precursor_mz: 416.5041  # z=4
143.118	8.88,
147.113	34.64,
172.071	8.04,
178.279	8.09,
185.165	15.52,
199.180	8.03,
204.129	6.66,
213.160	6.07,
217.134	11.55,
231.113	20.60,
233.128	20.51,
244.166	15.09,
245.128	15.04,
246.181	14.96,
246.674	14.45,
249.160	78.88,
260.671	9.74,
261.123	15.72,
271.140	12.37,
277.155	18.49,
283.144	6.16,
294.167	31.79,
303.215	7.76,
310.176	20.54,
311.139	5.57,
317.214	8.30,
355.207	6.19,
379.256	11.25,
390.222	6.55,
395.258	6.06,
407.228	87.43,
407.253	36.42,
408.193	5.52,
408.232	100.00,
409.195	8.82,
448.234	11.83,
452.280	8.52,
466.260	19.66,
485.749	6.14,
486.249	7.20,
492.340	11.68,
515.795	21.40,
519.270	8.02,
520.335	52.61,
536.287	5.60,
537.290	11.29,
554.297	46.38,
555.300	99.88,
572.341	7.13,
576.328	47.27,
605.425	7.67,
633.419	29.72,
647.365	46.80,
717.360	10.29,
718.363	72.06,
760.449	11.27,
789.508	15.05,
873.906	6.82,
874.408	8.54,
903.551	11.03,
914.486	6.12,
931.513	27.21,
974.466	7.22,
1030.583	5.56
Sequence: RHLLIVGNLAC[Carbamidomethyl]LRK
Est. probability: 99%
Mods: carbamidomethylation on C11; Theoretical neutral mass: 1661.9875 Da; Precursor error: -0.2 ppm; Backbone bonds with an ion: 11 of 13; Residues the ladder does not order: R1-H2, C11-L12
Labelled peaks: [(147.11, "y1"), (204.13, "b3++"), (260.67, "b4++"), (271.14, "internal VGN"), (294.17, "b2"), (303.22, "y2"), (317.21, "b5++"), (379.26, "a3"), (390.22, "b3-NH3"), (395.26, "b7++"), (407.25, "b3"), (452.28, "b8++"), (466.26, "y8++"), (492.34, "a4"), (515.80, "y9++"), (520.34, "b4"), (572.34, "y10++"), (576.33, "y4"), (605.43, "a5"), (633.42, "b5"), (647.37, "y5"), (760.45, "y6"), (789.51, "b7"), (903.55, "b8"), (914.49, "y8-NH3"), (931.51, "y8"), (1030.58, "y9")]

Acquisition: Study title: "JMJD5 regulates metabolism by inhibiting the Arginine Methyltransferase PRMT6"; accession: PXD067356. The study's record names Homo sapiens and Mus musculus. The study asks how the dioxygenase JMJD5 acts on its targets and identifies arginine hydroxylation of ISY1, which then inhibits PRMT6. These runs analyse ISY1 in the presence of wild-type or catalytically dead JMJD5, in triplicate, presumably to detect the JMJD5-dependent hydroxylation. Sample details: genotype: JMJD5 wild type. Protease for the digest: trypsin. Instrument used: Orbitrap Fusion Lumos. Fragmentation used: HCD.